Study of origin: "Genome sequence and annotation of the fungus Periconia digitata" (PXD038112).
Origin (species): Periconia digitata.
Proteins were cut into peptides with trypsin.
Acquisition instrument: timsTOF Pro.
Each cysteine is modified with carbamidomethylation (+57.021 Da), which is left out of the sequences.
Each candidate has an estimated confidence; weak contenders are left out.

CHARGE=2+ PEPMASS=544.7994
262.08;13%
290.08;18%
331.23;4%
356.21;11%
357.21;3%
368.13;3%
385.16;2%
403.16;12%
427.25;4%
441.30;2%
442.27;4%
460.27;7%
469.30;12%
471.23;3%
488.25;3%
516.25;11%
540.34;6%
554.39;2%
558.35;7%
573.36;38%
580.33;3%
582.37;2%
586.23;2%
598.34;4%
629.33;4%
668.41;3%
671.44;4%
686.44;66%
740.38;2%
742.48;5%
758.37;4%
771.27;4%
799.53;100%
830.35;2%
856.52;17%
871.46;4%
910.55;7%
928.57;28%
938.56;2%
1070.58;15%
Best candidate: CEIILELAK
Conf.: confident, 99%
PTMs: only the fixed ones; Molecular formula: C48H85N11O15S; Share of listed intensity explained: 79%; Cleavages seen: 7 of 8; Protein: AB hydrolase-1 domain-containing protein (PDIGIT_LOCUS2504, A0A9W4XQY7); Neutral mass: 1087.584 Da; Termini: one end was not made by the enzyme; Residues whose order the peaks leave open: A8-K9
Assignments:
262.08;13% a2
290.08;18% b2
331.23;4% y3
356.21;11% internal-EII
357.21;3% unknown
368.13;3% unknown
385.16;2% unknown
403.16;12% b3
427.25;4% internal-LELA
441.30;2% unknown
442.27;4% y4-H2O
460.27;7% y4
469.30;12% internal-EIIL
471.23;3% unknown
488.25;3% unknown
516.25;11% b4
540.34;6% unknown
554.39;2% unknown
558.35;7% unknown
573.36;38% y5
580.33;3% unknown
582.37;2% unknown
586.23;2% unknown
598.34;4% unknown
629.33;4% b5
668.41;3% unknown
671.44;4% unknown
686.44;66% y6
740.38;2% unknown
742.48;5% unknown
758.37;4% b6
771.27;4% unknown
799.53;100% y7
830.35;2% unknown
856.52;17% unknown
871.46;4% b7
910.55;7% y8-H2O
928.57;28% y8
938.56;2% unknown
1070.58;15% unknown